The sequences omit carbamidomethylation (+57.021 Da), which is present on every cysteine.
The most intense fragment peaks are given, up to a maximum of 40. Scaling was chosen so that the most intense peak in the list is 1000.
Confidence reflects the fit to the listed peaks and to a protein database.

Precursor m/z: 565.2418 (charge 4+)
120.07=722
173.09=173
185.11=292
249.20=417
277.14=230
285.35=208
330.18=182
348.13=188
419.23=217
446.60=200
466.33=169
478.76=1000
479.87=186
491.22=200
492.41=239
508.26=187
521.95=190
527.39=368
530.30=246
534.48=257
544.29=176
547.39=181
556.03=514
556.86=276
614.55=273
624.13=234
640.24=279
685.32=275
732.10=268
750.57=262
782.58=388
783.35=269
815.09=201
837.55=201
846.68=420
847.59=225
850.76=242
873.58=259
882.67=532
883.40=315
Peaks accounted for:
mz,ion
624.13,y11(2+)
732.10,y13(2+)
782.58,y14(2+)
846.68,y15(2+)
882.67,y16(2+)
277.14,b2
348.13,b3
883.40,b8
873.58,y16-H2O(2+)
330.18,b3-H2O
249.20,a2
120.07,Imm-F
Proposed sequence: FEAM[+15.9949]AETSEDSM[+15.9949]RDHLSGGR 90%
Chemical formula: C89H140N28O37S2; Mass error: +0.2 ppm; Explained intensity: 36%; Bonds covered: 8 of 19; Order not fixed by the main ion series: F1-E2, D10-R20

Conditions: This one is from Toxoplasma gondii. The peptides result from digestion with trypsin. The peptides were measured on Orbitrap Eclipse. Fragment tolerance: 0.5 m/z.